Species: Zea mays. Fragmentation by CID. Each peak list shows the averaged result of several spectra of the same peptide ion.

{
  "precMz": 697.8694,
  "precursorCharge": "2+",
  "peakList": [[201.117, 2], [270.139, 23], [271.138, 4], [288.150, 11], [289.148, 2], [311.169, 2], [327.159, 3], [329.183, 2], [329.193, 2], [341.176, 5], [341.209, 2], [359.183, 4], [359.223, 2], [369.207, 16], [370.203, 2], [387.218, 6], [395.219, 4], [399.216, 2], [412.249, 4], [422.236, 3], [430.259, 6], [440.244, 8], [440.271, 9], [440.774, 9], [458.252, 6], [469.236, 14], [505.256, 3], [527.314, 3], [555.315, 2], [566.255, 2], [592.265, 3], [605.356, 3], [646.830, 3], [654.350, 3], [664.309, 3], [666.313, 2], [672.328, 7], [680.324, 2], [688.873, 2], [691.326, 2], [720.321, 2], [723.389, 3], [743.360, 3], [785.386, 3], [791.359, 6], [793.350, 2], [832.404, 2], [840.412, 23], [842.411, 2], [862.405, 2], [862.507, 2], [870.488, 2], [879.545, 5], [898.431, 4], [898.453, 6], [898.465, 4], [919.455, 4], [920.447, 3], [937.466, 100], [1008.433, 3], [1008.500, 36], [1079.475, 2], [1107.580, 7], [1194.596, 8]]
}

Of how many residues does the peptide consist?
13 amino acid residues.

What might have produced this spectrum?
SLSVAPPAYYAQK
Confidence: 0.99
Could also be: none

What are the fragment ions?
- b2, 201.117
- b3-H2O, 270.139
- b3-H2O iso1, 271.138
- b3, 288.150
- b3 iso1, 289.148
- y3-NH3, 329.183
- a4, 359.223
- b4-H2O, 369.207
- b4, 387.218
- a5, 430.259
- b5-H2O, 440.244
- b5, 458.252
- y8++, 469.236
- a6, 527.314
- b6, 555.315
- PAYYA internal, 566.255
- PPAYY internal, 592.265
- y12++, 654.350
- y5, 672.328
- prec-H2O++, 688.873
- b8, 723.389
- y6, 743.360
- y7, 840.412
- y8-NH3, 920.447
- y8, 937.466
- y9, 1008.500
- y10, 1107.580
- y11, 1194.596

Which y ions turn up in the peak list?
y5, y6, y7, y8, y9, y10, y11 and y12.

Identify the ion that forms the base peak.
That peak, m/z 937.466, is y8: the last 8 residues (PPAYYAQK), charge 1+.

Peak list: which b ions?
b2, b3, b4, b5, b6 and b8.

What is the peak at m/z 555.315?
At m/z 555.315: b6, corresponding to the first 6 residues (SLSVAP), charge 1+.